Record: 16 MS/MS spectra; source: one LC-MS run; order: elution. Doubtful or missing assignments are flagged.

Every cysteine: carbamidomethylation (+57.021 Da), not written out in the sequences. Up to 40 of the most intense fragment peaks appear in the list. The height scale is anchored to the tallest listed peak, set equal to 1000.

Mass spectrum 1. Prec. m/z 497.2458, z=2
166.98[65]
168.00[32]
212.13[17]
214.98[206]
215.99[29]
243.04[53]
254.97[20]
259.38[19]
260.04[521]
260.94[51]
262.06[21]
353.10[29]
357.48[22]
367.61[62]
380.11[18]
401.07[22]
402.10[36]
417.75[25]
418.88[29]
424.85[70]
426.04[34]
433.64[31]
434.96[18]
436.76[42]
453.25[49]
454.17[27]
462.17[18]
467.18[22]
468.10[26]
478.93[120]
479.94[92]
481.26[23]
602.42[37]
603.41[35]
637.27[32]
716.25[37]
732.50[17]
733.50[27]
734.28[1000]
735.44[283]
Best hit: MKPSSSNSR (0.90)
Monoisotopic mass: 992.4709 Da | Intensity explained: 58% | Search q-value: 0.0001 | Residues the ladder does not order: M1-K2, S4-R9
Fragment annotation: 734.28 y7+; 260.04 b2+; 735.44 y7+ iso1; 243.04 b2-NH3+; 716.25 y7-H2O+; 637.27 y6+

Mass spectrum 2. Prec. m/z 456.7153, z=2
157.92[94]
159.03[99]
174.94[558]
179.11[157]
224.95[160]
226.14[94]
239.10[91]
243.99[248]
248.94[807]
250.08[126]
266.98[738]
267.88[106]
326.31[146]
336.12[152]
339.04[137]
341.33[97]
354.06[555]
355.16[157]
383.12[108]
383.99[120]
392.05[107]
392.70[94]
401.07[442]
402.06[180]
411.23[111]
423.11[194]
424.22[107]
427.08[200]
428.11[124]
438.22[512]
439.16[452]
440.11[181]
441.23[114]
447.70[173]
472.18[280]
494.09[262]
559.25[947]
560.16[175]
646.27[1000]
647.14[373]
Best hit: (ac)-SHSSAPER (0.99)
Monoisotopic mass: 911.4097 Da | Intensity explained: 65% | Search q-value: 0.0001 | Residues the ladder does not order: S1-H2, P6-E7
Fragment annotation: 646.27 y6+; 559.25 y5+; 248.94 b2-H2O+; 266.98 b2+; 174.94 y1+; 354.06 b3+; 401.07 y3+; 647.14 y6+ iso1; 472.18 y4+; 494.09 b5-H2O+; 423.11 b4-H2O+; 560.16 y5+ iso1; 447.70 p-H2O++; 355.16 b3+ iso1; 336.12 b3-H2O+; 383.12 y3-H2O+ or y7-H2O++; 239.10 a2+

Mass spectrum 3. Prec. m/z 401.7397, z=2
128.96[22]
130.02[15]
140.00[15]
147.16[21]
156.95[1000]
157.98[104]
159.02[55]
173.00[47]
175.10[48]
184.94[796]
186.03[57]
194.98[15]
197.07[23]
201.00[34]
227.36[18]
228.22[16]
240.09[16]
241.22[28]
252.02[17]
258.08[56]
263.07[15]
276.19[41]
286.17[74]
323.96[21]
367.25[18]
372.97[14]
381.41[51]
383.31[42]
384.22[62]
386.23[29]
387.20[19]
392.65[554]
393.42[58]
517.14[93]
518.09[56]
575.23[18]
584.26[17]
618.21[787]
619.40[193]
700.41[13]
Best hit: ALTLQEK (0.95)
Monoisotopic mass: 801.4596 Da | Intensity explained: 79% | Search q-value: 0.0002 | Residues the ladder does not order: A1-L2, L4-Q5
Fragment annotation: 156.95 a2+; 184.94 b2+; 618.21 y5+; 392.65 p-H2O++; 619.40 y5+ iso1; 517.14 y4+; 286.17 b3+; 276.19 y2+; 386.23 y3-H2O+; 128.96 y1-H2O+; 147.16 y1+

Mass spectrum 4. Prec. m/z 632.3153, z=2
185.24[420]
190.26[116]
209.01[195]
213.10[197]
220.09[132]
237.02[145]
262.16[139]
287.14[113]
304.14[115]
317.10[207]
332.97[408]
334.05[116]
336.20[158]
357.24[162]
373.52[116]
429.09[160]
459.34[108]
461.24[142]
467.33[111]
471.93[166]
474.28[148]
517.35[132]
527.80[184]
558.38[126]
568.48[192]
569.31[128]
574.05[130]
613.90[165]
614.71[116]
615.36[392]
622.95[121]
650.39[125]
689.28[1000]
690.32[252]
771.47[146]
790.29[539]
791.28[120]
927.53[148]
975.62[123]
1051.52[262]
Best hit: VIGGM(ox)TPVCSAR (0.90)
Monoisotopic mass: 1262.6111 Da | Intensity explained: 44% | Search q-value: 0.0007 | Residues the ladder does not order: V1-I2, G3-M5, P7-V8, S10-R12
Fragment annotation: 689.28 y6+; 790.29 y7+; 185.24 a2+; 332.97 y3+; 1051.52 y10+; 690.32 y6+ iso1; 213.10 b2+; 474.28 b5+; 771.47 b8+; 791.28 y7+ iso1

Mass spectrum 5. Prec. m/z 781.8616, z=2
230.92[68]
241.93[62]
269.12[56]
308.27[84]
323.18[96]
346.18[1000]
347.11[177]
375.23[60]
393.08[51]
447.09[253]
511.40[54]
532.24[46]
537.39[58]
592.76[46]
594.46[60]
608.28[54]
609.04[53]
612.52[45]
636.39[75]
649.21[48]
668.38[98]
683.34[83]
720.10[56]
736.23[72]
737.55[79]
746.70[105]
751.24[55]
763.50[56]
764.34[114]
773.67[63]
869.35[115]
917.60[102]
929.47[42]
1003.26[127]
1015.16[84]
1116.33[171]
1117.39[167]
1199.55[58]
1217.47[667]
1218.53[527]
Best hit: AM(ox)SQNLRGELTPDD (0.90)
Monoisotopic mass: 1561.7042 Da | Intensity explained: 58% | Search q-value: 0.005 | Residues the ladder does not order: M2-N5, L6-E9, P12-D14
Fragment annotation: 346.18 y3+; 1217.47 b11+; 1218.53 b11+ iso1; 447.09 y4+; 1116.33 b10+; 1003.26 b9+; 746.70 y13++; 1015.16 y9+; 230.92 y2-H2O+; 1199.55 b11-H2O+

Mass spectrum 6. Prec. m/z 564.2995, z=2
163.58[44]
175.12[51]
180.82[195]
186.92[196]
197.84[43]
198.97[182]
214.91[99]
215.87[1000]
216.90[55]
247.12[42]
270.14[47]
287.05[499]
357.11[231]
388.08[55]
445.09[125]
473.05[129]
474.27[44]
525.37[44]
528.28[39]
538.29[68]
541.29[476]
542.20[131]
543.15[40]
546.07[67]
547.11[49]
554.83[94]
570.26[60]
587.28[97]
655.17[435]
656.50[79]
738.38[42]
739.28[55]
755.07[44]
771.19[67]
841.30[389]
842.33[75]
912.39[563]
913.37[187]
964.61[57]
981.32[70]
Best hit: SQAWNPSPLK (0.99)
Monoisotopic mass: 1126.5771 Da | Intensity explained: 75% | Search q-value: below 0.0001 | Residues the ladder does not order: S1-Q2, P6-S7, P8-L9
Fragment annotation: 215.87 b2+; 912.39 y8+; 287.05 b3+; 541.29 y5+; 655.17 y6+; 841.30 y7+; 357.11 y3+; 913.37 y8+ iso1; 198.97 b2-NH3+; 542.20 y5+ iso1; 473.05 b4+; 445.09 a4+; 587.28 b5+; 842.33 y7+ iso1; 981.32 b9+; 771.19 b7+; 197.84 b2-H2O+

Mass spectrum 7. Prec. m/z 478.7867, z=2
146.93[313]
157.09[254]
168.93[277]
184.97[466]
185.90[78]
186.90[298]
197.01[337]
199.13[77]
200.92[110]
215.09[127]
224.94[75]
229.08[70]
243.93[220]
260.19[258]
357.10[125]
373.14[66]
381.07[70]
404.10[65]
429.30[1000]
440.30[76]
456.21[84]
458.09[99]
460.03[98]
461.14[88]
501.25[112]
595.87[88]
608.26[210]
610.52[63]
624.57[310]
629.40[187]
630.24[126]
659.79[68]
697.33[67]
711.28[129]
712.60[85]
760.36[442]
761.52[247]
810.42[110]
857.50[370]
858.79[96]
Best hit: VPMQQLLK (0.99)
Monoisotopic mass: 955.5525 Da | Intensity explained: 48% | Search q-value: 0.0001 | Residues the ladder does not order: none
Fragment annotation: 429.30 y7++; 760.36 y6+; 857.50 y7+; 197.01 b2+; 146.93 y1+; 260.19 y2+; 761.52 y6+ iso1; 629.40 y5+; 501.25 y4+; 810.42 b7+; 456.21 b4+; 697.33 b6+; 373.14 y3+

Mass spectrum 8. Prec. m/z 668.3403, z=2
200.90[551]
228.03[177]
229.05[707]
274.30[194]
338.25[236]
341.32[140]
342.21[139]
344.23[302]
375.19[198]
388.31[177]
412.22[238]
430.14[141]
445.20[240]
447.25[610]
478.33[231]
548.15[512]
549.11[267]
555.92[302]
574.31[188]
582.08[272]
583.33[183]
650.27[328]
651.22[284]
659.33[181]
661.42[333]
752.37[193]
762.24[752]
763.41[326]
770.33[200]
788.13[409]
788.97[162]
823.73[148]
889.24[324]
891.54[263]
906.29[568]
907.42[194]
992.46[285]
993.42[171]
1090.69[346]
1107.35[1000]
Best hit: DIDTETLTNSVK (0.99)
Monoisotopic mass: 1334.6565 Da | Intensity explained: 63% | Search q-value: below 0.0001 | Residues the ladder does not order: D1-I2, N9-K12
Fragment annotation: 1107.35 y10+; 762.24 y7+; 229.05 b2+; 447.25 y4+; 200.90 a2+; 548.15 y5+; 788.13 b7+; 661.42 y6+; 763.41 y7+ iso1; 889.24 b8+; 344.23 b3+; 992.46 y9+; 891.54 y8+; 445.20 b4+; 770.33 b7-H2O+; 574.31 b5+; 659.33 p-H2O++; 228.03 y2-H2O+; 993.42 y9+ iso1; 788.97 b7+ iso1; 430.14 y4-NH3+

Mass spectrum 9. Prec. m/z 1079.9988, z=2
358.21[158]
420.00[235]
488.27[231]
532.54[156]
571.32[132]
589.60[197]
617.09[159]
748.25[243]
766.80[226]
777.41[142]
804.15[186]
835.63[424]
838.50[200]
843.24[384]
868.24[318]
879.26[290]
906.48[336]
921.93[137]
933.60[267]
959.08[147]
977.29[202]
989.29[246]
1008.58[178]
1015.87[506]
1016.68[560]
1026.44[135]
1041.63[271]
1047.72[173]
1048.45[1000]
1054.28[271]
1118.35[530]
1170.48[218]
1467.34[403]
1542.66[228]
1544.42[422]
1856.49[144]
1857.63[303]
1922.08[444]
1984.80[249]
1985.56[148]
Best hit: (pyro)-QM(ox)LQEM(ox)GREPTPEELAER (0.90)
Monoisotopic mass: 2157.9671 Da | Intensity explained: 26% | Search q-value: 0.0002 | Residues the ladder does not order: Q1-R8, P10-T11, P12-E13, L15-E17
Fragment annotation: 1118.35 b9+; 843.24 y7+; 1041.63 y9+; 1984.80 b17+; 989.29 b8+; 748.25 a6+; 488.27 y4+; 1542.66 b13+; 1170.48 y10+; 617.09 y5+; 358.21 y3-NH3+

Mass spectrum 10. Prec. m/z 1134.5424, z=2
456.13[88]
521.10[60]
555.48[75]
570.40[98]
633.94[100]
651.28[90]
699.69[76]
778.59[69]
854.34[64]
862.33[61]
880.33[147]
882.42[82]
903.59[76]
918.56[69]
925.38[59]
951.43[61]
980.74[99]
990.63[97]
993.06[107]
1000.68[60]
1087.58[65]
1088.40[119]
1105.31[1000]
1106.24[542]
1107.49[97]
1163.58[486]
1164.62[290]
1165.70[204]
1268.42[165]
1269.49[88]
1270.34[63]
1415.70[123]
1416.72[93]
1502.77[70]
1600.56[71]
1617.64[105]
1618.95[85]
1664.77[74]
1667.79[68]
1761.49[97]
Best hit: VLAPDTAGKFYPNQDCSSLGQ (0.90)
Monoisotopic mass: 2267.0528 Da | Intensity explained: 63% | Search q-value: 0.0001 | Residues the ladder does not order: V1-A3, P4-A7, G8-K9, P12-Q14, C16-Q21
Fragment annotation: 1105.31 y10+; 1106.24 y10+ iso1; 1163.58 b11+; 1164.62 b11+ iso1; 1268.42 y11+; 1415.70 y12+; 1088.40 y10-NH3+; 993.06 y18++; 1617.64 b15+; 1416.72 y12+ iso1; 651.28 y6+; 1269.49 y11+ iso1; 1600.56 y14+; 1502.77 b14+; 1087.58 y10-H2O+; 1000.68 b10+

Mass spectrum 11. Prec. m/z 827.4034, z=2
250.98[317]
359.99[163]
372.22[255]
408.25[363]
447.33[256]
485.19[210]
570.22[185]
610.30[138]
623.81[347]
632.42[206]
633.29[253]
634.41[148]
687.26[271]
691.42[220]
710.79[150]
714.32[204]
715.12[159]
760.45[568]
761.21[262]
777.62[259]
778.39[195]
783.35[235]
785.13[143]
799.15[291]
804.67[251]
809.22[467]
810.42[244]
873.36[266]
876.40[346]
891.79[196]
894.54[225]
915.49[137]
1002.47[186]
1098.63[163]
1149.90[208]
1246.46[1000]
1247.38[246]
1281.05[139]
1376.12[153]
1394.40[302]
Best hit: MFEPM(ox)ELTNDAVIK (0.99)
Monoisotopic mass: 1652.7790 Da | Intensity explained: 40% | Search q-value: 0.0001 | Residues the ladder does not order: M1-E3, P4-M5, T8-V12, I13-K14
Fragment annotation: 1246.46 y11+; 760.45 y7+; 408.25 b3+; 623.81 y11++; 876.40 b7-H2O+; 250.98 a2+; 1394.40 b12+; 873.36 y8+; 1247.38 y11+ iso1; 894.54 b7+; 1002.47 y9+

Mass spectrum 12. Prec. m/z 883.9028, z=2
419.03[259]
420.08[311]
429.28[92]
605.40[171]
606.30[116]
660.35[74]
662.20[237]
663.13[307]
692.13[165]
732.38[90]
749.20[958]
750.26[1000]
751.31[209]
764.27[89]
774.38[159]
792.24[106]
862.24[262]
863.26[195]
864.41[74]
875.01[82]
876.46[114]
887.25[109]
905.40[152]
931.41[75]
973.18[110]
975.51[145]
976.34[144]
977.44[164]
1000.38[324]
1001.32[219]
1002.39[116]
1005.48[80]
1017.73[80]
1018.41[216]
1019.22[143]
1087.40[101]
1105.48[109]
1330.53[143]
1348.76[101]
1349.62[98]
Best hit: NVNMM(ox)EVAIDEACVR (0.40); or NVNM(ox)MEVAIDEACVR (0.15); or none of these (0.45)
Too few site-determining ions to place the modification firmly.
Fragment annotation, taking the likeliest candidate: 749.20 y6+; 1000.38 b9-H2O+; 862.24 y7+; 1001.32 b9-H2O+ iso1; 1018.41 b9+; 905.40 b8+; 1019.22 b9+ iso1; 887.25 b8-H2O+; 1105.48 a10+; 875.01 p-H2O++

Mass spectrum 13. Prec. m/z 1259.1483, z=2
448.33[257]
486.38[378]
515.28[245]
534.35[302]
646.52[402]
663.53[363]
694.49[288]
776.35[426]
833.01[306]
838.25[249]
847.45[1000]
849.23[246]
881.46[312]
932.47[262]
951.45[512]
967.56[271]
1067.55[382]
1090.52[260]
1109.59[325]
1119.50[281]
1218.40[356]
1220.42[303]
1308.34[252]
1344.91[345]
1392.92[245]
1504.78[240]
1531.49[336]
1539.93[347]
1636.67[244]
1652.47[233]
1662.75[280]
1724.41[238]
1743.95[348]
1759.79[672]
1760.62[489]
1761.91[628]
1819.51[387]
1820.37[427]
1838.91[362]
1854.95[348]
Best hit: LGTLTGNTPLNQAQNFALQSDSAR (0.90)
Monoisotopic mass: 2516.2619 Da | Intensity explained: 39% | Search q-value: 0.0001 | Residues the ladder does not order: L1-T5, G6-T8, L10-F16, Q19-S20, D21-R24
Fragment annotation: 847.45 y8+; 1759.79 y16+; 951.45 b10-NH3+; 1760.62 y16+ iso1; 776.35 y7+; 486.38 b5+; 663.53 y6+; 1854.95 b18+; 1662.75 y15+; 1090.52 y10-H2O+; 448.33 y4+; 838.25 b9-NH3+; 515.28 a6+

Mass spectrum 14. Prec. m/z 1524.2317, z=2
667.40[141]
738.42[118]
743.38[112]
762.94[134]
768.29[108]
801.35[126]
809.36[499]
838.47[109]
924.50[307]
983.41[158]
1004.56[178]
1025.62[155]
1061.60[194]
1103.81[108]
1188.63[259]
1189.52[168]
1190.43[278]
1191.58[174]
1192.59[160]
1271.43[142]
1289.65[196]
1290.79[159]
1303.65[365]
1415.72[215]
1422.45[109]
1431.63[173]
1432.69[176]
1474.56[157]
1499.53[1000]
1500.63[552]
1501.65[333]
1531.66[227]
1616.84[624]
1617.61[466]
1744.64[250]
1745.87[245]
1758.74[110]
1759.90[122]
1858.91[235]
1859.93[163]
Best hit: DAYVLAEGQNELQVPMTYTDAAGNTFTK (0.90)
Monoisotopic mass: 3046.4230 Da | Intensity explained: 49% | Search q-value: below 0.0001 | Residues the ladder does not order: D1-N10, V14-M16, G23-K28
Fragment annotation: 1616.84 y15+; 809.36 y8+; 1303.65 b12+; 924.50 y9+; 1190.43 b11+; 1188.63 y11+; 1289.65 y12+; 1061.60 b10+; 1432.69 b13+ iso1; 1191.58 b11+ iso1; 1431.63 b13+; 1189.52 y11+ iso1; 1859.93 b17+; 1290.79 y12+ iso1; 1025.62 y10+; 667.40 y6+; 801.35 b8-H2O+; 1759.90 b16+ iso1; 738.42 y7+; 1758.74 b16+; 1422.45 y26-H2O++

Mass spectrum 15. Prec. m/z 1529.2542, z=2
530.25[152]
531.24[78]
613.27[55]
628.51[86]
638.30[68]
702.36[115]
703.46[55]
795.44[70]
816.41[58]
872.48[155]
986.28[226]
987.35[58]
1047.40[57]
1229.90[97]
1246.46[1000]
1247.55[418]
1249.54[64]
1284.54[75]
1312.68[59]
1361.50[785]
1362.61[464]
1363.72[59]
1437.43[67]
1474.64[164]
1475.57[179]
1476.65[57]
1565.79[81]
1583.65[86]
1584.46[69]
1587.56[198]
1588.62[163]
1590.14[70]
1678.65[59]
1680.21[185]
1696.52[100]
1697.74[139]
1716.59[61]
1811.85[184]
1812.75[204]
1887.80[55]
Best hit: DLTINALAQDDNGEIIDPYNGLGDLQNR (0.90)
Monoisotopic mass: 3056.4687 Da | Intensity explained: 81% | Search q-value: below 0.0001 | Residues the ladder does not order: D1-D11, P18-Y19, G21-L22, G23-D24, L25-R28
Fragment annotation: 1246.46 y11+; 1361.50 y12+; 1362.61 y12+ iso1; 1247.55 y11+ iso1; 986.28 y9+; 1812.75 b17+ iso1; 1587.56 y14+; 1811.85 b17+; 1475.57 y13+ iso1; 1474.64 y13+; 1588.62 y14+ iso1; 872.48 y8+; 530.25 y4+; 702.36 y6+; 1696.52 b16+; 1583.65 b15+; 1565.79 b15-H2O+; 1284.54 b12+; 795.44 b8-NH3+; 1584.46 b15+ iso1; 1716.59 y15+; 1678.65 b16-H2O+; 987.35 y9+ iso1; 703.46 y6+ iso1; 1887.80 y17+

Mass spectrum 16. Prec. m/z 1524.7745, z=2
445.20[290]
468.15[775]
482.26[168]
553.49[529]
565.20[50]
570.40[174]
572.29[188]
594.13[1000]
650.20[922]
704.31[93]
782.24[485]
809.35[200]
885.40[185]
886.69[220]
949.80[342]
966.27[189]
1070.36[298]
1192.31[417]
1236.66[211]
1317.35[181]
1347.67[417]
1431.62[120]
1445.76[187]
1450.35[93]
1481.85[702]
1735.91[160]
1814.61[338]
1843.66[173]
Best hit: no peptide assigned

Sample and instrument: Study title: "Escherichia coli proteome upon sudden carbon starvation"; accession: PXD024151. Source organism: Escherichia coli. The study compares the proteome of Escherichia coli in exponential growth in LB with cells that were suddenly shifted to carbon-free M9 salts for 4 hours. Each condition has two biological replicates, analysed label-free. The sample: material: cells. Digestion enzyme: trypsin. Acquired on LTQ Orbitrap Elite with CID. Fragments were measured at unit resolution, so match them within 0.5 m/z.